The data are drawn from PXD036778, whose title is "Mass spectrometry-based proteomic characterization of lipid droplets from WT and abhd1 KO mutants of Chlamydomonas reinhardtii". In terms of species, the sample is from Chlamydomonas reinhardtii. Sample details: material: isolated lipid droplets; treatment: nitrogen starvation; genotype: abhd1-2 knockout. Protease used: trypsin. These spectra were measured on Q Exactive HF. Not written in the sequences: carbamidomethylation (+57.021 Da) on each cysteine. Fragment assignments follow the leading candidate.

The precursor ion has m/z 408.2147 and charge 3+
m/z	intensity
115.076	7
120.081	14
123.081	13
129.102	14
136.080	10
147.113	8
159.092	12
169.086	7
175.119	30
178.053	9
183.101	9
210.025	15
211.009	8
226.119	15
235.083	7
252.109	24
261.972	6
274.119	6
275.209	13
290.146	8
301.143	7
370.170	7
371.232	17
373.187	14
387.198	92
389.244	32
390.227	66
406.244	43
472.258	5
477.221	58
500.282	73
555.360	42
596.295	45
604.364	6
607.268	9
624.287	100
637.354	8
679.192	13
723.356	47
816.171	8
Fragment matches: imm F (120.08), y1 (175.12), PQ internal (226.12), b2-NH3 (235.08), b2 (252.11), y2 (290.15), y3-NH3 (370.17), PQF internal (373.19), y3 (387.20), PQFV internal (472.26), b4 (477.22), y4 (500.28), a5 (596.30), b5-NH3 (607.27), b5 (624.29), b6 (723.36)
Leading candidate: NHPQFVLPDR - secure
Mods: none; Chemical formula: C55H83N17O15; Calculated monoisotopic mass: 1221.6255 Da; Matched intensity: 59%; Cleavages seen: 7 of 9; Neutral mass: 1221.622 Da; Residues whose order the peaks leave open: N1-H2, P3-Q4